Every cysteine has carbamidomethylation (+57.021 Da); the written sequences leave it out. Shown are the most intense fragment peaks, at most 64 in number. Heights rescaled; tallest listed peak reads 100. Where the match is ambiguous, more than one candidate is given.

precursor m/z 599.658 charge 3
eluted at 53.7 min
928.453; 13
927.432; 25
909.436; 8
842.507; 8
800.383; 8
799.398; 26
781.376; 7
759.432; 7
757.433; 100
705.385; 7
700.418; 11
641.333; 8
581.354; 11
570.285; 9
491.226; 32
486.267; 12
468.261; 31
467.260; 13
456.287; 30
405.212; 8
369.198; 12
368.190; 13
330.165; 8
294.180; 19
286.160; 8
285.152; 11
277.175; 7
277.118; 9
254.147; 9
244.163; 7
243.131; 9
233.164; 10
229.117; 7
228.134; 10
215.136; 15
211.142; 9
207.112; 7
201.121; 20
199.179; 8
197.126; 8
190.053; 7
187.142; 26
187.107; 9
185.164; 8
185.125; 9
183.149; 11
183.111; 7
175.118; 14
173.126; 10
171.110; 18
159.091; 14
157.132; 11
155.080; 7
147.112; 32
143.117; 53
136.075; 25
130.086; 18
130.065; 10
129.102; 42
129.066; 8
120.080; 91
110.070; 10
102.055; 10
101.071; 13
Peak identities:
147.112  y1
294.180  y2
570.285  y4
641.333  y5
799.398  y7
456.287  b4
277.175  b5(2+)
700.418  b6
757.433  b7
129.102  y1-H2O
130.086  y1-NH3
405.212  y3-H2O
781.376  y7-H2O
909.436  y9-H2O
120.080  b2-NH3(2+)
228.134  internal-GIG
102.055  immonium E
Ranking:
#1 RVSIPFGIGAGTAFEFK	strong
PTMs: none; Chemical formula: C85H129N21O22; Bonds covered: 9 of 16; Neutral mass: 1795.952 Da

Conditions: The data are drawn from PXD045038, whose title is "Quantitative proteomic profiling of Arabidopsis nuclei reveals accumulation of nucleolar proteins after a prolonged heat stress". The sample under study is from Arabidopsis thaliana. The study asks how heat stress changes the nuclear proteome of Arabidopsis seedlings. Nuclei were isolated from 15-day-old Col-0 seedlings at 22 °C, after 37 °C for 4 h or 24 h, and after 24 h recovery at 22 °C, with three biological replicates each, and analysed by label-free quantification. Recorded for this sample: strain: Col-0; material: seedling nuclei; time: 15-day-old seedlings; medium: MS medium with 1% sucrose; extract: nuclear protein extract. The sample was digested using trypsin. The instrument used was Q Exactive Plus.